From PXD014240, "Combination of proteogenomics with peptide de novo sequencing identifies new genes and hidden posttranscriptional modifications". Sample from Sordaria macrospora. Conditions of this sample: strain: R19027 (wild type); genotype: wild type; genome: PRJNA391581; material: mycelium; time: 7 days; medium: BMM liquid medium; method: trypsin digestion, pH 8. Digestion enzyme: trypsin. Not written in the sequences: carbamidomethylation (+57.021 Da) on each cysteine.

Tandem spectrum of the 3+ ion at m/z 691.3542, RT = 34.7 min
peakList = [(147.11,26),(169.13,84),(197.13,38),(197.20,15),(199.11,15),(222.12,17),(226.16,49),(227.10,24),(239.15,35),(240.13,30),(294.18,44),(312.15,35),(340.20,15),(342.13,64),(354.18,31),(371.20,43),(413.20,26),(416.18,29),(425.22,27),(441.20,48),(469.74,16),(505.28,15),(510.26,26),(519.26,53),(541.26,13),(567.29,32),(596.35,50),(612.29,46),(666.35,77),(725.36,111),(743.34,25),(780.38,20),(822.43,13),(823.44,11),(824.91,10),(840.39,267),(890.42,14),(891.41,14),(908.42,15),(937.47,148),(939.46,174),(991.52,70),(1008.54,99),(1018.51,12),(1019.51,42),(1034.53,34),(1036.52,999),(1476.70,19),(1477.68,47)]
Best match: KQNPKPEDVPVDTQAMFK (0.99)
Molecular formula: C91H146N24O29S
Calculated mass: 2071.0408 Da
Error: -0.0 ppm
Explained intensity: 83%
Bonds covered: 9 of 17
Source protein: glutamine--tRNA ligase (SMACR_03036, A0A8S8ZTZ8)
Position in protein: 79-96
Precursor neutral mass: 2071.041 Da
Order not shown by the fragments: K1-N3, P4-K5, P6-D8, T13-A15, F17-K18
Peak identities: int. VP-CO at 169.13, int. VP at 197.13, int. PE-CO at 199.11, int. PK at 226.16, int. PE at 227.10, b2-H2O at 239.15, b2-NH3 at 240.13, y2 at 294.18, int. DVP at 312.15, int. NPK at 340.20, int. PED at 342.13, b3-NH3 at 354.18, b3 at 371.20, int. PVDT at 413.20, int. DTQA at 416.18, y3 at 425.22, int. PEDV at 441.20, b9-NH3++ at 510.26, int. PVDTQ at 541.26, b5 at 596.35, int. PVDTQA at 612.29, int. PKPEDV at 666.35, y6 at 725.36, b14-NH3++ at 780.38, y7 at 840.39, b8 at 937.47, y8 at 939.46, b9-H2O at 1018.51, b9-NH3 at 1019.51, y9 at 1036.52, y13 at 1476.70